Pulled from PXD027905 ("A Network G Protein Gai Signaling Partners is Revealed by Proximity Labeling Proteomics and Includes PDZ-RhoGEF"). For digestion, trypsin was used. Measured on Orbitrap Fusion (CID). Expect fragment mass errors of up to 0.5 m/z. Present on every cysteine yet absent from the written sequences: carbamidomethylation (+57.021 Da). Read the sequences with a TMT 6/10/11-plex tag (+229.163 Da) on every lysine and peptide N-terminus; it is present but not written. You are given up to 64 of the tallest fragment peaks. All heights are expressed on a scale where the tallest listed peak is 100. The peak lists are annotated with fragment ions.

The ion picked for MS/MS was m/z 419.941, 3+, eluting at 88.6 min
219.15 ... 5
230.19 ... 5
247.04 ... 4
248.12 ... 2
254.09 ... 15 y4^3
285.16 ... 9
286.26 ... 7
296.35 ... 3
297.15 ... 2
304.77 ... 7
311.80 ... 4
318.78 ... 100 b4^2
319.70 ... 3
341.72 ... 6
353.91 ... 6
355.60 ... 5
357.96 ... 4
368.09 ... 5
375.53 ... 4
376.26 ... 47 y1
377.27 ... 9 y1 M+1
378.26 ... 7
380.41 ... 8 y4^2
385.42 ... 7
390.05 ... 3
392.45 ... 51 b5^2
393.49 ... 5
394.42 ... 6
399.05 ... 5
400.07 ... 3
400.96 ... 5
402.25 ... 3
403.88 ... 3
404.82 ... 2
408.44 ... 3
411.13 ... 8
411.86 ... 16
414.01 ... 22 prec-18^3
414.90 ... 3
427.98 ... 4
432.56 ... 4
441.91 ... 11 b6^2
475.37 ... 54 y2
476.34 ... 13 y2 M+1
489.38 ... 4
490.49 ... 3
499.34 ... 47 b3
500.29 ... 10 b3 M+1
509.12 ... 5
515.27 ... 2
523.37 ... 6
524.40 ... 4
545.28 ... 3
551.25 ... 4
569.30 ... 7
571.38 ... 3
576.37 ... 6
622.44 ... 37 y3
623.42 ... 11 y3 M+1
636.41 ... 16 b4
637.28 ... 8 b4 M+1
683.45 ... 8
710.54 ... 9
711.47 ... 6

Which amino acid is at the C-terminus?
K, lysine.

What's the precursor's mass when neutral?
1256.801 Da, found by subtracting 1.00728 from the m/z and multiplying the difference by 3.

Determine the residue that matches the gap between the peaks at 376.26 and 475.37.
Gap 99.11: valine (V), residue mass 99.07.

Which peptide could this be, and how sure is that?
- VAVHFVK: 0.95

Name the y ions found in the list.
y1, y2, y3 and y4.

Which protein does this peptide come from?
Protection of telomeres protein 1 (POT1, Q9NUX5), residues 434 to 440.